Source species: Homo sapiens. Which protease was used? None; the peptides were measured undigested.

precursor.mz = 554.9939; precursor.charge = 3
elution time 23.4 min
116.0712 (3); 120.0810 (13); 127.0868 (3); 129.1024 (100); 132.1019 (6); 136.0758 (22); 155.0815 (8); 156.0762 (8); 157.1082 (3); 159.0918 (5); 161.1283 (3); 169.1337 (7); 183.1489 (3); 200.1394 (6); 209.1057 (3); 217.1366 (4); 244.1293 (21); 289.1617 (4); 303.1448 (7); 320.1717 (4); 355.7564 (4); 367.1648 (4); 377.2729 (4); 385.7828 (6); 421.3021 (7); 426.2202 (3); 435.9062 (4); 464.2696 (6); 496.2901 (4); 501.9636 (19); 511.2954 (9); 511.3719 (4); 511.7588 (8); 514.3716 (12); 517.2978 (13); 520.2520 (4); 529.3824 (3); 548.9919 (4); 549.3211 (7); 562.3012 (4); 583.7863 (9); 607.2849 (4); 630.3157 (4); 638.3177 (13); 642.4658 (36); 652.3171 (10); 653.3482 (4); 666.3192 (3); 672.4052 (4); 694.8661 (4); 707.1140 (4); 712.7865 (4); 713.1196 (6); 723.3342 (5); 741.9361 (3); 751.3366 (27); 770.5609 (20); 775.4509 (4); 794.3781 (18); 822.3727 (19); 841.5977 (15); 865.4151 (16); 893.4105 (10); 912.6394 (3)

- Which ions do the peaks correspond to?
  132.1019 y1, 136.0758 Y immonium, 303.1448 b2-NH3, 320.1717 b2, 367.1648 b7-H2O^2, 377.2729 y6-NH3^2, 385.7828 y6^2, 421.3021 y7^2, 511.3719 internal KRLL, 514.3716 y4, 520.2520 b4, 548.9919 precursor-H2O^3, 549.3211 precursor-NH3^3, 607.2849 b5, 642.4658 y5, 653.3482 b12^2, 672.4052 y13^2, 741.9361 y14-NH3^2, 751.3366 b7, 770.5609 y6, 794.3781 a8, 822.3727 b8, 841.5977 y7, 865.4151 a9, 893.4105 b9, 912.6394 y8

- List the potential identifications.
  - YREASSGAAKKRLLL, 99%